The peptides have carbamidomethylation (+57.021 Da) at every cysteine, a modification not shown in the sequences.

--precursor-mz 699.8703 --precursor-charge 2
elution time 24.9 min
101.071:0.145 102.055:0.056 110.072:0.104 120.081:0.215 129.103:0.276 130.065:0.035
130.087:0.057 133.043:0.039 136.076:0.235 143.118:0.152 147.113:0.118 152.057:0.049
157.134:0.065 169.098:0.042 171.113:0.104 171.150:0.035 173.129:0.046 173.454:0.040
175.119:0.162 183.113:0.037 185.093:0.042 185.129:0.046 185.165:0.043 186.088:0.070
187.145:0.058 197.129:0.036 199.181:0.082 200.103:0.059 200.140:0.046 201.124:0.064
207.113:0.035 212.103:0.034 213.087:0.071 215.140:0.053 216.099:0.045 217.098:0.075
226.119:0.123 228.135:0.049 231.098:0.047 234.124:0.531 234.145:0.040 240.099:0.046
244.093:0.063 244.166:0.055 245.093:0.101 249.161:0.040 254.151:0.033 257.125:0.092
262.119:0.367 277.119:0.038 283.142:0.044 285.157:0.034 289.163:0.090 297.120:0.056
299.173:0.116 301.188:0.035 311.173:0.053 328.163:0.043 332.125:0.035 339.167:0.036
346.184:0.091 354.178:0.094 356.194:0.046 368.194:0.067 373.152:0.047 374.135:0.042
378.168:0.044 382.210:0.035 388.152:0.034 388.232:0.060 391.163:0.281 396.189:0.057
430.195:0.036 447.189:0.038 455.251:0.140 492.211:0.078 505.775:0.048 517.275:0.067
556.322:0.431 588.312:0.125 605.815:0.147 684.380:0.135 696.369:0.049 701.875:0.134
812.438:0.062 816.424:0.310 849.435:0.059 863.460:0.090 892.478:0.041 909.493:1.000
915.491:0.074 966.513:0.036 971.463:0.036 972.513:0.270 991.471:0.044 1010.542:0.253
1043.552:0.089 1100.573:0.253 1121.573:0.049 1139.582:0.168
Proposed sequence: IANGAGVDIAEVNR (very strong)
Elemental formula: C58H99N19O21
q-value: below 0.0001
Order not fixed by the main ion series: I1-A2, D8-I9
Fragment matches:
816.424	y7
972.513	y9
1100.573	y11
175.119	y1
588.312	y5
299.173	b3
289.163	y2
1043.552	y10
915.491	y8
517.275	y4
157.134	a2
388.232	y3
102.055	imm. E
356.194	b4
185.129	b2
339.167	b4-NH3

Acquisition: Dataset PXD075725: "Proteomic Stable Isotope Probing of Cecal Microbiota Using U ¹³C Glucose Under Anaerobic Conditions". The sample: organism: mouse cecal microbiota; treatment: 100% U-13C glucose labelling; medium: deoxygenated M9 medium with 0.3 g/L sodium thioglycolate; setting: anaerobic incubation. Digested with trypsin. Spectra were acquired by HCD fragmentation; the instrument was Orbitrap Fusion Lumos.